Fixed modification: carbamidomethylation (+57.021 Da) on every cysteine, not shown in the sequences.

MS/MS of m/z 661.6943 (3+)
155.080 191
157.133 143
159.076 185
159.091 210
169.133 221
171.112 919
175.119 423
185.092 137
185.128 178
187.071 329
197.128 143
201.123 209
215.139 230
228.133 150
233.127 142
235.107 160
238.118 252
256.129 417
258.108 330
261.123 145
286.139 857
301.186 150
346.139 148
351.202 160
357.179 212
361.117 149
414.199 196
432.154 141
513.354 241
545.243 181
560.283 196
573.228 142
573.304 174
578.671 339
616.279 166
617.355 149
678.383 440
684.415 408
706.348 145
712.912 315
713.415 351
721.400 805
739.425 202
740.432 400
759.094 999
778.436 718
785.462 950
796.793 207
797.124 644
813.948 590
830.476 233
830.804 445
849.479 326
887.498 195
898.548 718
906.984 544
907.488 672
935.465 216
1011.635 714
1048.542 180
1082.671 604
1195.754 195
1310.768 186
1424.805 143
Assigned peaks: 684.42 y6, 785.46 y7, 898.55 y8, 1011.64 y9, 1082.67 y10, 1195.75 y11, 1310.77 y12, 1424.81 y13, 712.91 y13^2+, 778.44 y14^2+, 813.95 y15^2+, 849.48 y16^2+, 906.98 y17^2+, 171.11 b2, 286.14 b3, 357.18 b4, 258.11 internal DAA, 361.12 internal MND, 414.20 internal NDLA, 432.15 internal AMND, 713.42 y13^2+ isotope, 907.49 y17^2+ isotope
Likeliest peptide: GLDAAMNDLALITGQRPVK - very strong, 99%
Formula: C85H147N25O27S | Monoisotopic mass: 1982.0619 Da | Error: -0.4 ppm | Explained intensity: 48% | Cleavages seen: 12 of 18 | Order not fixed by the main ion series: G1-L2, G14-K19

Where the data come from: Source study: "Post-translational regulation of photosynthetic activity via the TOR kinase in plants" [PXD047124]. This one is from Nicotiana benthamiana. The sample: material: leaf; treatment: biotin labelling; time: 2 h; extract: streptavidin enrichment of biotinylated proteins. Enzymatic digestion was performed using trypsin. Acquired on Q Exactive with HCD.